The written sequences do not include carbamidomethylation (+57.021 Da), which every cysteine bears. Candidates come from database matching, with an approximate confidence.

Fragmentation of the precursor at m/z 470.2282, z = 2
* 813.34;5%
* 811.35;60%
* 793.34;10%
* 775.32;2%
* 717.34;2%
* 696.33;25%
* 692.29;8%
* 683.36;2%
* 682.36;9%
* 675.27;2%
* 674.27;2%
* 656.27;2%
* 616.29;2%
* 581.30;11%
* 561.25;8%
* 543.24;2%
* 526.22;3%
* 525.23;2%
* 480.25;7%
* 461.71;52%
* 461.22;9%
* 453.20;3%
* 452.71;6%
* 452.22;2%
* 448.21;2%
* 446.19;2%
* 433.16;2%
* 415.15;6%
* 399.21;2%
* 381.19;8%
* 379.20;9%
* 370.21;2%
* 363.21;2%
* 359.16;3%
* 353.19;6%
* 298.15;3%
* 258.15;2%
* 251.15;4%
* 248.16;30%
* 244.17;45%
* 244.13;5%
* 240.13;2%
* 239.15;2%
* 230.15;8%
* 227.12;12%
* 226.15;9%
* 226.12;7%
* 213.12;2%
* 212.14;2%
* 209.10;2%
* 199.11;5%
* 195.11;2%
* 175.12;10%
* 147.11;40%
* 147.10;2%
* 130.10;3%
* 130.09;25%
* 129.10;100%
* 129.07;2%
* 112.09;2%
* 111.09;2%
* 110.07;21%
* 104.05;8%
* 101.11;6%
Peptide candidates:
#1 KDDTTMTK 99%
Molecular formula: C37H66N10O16S; Mass error: +4.2 ppm; Share of listed intensity explained: 69%; Protein: Limb region 1 protein homolog (LMBR1, Q8WVP7); Precursor neutral mass: 938.442 Da; Order not fixed by the main ion series: none
Identified fragments:
101.11	a1
104.05	M immonium
129.10	y1-H2O
130.09	y1-NH3
147.11	y1
226.12	b2-H2O
230.15	y2-H2O
244.13	b2
248.16	y2
359.16	b3
379.20	y3
433.16	int DDTT
461.22	precursor-H2O^2
461.71	precursor-NH3^2
480.25	y4
543.24	b5-H2O
561.25	b5
581.30	y5
674.27	b6-H2O
675.27	b6-NH3
692.29	b6
696.33	y6
775.32	b7-H2O
793.34	b7
811.35	y7

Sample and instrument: This sample is of Homo sapiens origin. Sample conditions: material: cell line; strain: TYKNU. The protease here was trypsin. The data were collected using HCD fragmentation.